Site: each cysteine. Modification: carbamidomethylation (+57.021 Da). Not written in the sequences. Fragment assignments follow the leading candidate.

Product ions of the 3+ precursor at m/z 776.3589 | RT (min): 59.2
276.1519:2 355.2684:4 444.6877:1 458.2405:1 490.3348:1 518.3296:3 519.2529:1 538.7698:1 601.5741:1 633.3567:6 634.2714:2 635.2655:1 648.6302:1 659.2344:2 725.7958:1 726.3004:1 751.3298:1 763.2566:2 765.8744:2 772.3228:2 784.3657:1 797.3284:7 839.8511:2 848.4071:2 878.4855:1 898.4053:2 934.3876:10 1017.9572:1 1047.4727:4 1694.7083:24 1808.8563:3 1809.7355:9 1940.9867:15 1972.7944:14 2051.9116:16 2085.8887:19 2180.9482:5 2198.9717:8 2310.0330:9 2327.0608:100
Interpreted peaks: 276.1519 [y2], 355.2684 [b3], 490.3348 [a4], 518.3296 [b4], 519.2529 [b8²⁺], 633.3567 [b5], 634.2714 [y5], 725.7958 [y11²⁺], 726.3004 [y11²⁺ M+1], 765.8744 [b12²⁺], 797.3284 [y6], 934.3876 [y7], 1017.9572 [b16-NH3²⁺], 1047.4727 [y8], 1694.7083 [y13], 1809.7355 [y14], 1972.7944 [y15], 2051.9116 [b16], 2085.8887 [y16], 2180.9482 [b17], 2198.9717 [y17], 2327.0608 [p]
First choice: KLIYDPFCENLHYNEDEK
Match confidence: very strong, 99%
Mods: only the fixed ones
Precursor error: -1.2 ppm
Matched intensity: 83%
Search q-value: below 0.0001
Observed mass: 2326.055 Da

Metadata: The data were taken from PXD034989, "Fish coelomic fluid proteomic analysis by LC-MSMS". Digest: trypsin. Spectra were acquired on timsTOF Pro.